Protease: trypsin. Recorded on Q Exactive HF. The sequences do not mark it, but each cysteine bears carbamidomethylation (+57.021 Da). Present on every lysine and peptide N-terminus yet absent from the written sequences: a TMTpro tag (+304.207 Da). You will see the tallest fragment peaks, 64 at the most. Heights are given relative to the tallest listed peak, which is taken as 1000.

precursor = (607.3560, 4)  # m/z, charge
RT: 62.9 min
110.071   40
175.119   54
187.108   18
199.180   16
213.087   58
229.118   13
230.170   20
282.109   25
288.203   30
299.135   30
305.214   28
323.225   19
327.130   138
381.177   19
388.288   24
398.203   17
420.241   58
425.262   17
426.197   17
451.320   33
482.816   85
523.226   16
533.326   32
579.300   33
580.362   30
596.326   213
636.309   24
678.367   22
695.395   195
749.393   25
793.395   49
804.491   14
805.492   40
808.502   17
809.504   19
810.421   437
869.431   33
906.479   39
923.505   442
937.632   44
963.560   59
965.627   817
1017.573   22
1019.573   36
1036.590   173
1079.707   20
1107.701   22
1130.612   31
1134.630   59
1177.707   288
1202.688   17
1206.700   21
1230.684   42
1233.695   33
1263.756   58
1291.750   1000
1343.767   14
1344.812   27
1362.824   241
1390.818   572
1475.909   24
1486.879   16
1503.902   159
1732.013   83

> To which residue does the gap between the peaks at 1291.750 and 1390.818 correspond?
The gap is 99.068, which matches valine (V), residue mass 99.068.

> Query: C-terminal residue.
Arginine, written R.

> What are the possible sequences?
DIKPDNVLLDVNGHIR
Confidence: confident, 99%

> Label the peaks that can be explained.
175.119 [y1 +R], 288.203 [y2 +I], 425.262 [y3 +H], 596.326 [y5 +NG], 695.395 [y6 +V], 810.421 [y7 +D], 923.505 [y8 +L], 1036.590 [y9 +L], 420.241 [b1 +D], 533.326 [b2 +I], 965.627 [b3 +K], 1177.707 [b5 +PD], 1291.750 [b6 +N], 1390.818 [b7 +V], 1503.902 [b8 +L], 1732.013 [b10 +LD], 579.300 [y5-NH3], 678.367 [y6-NH3], 793.395 [y7-NH3], 906.479 [y8-NH3], 1486.879 [b8-NH3], 937.632 [a3], 1263.756 [a6], 1362.824 [a7], 1475.909 [a8], 213.087 [internal PD], 229.118 [internal LD], 327.130 [internal PDN], 426.197 [internal PDNV], 110.071 [imm H], 305.214 [intact tag]

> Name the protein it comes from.
Serine/threonine-protein kinase MRCK beta (Cdc42bpb, Q7TT49), residues 200 to 215.

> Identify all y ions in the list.
y1, y2, y3, y5, y6, y7, y8 and y9.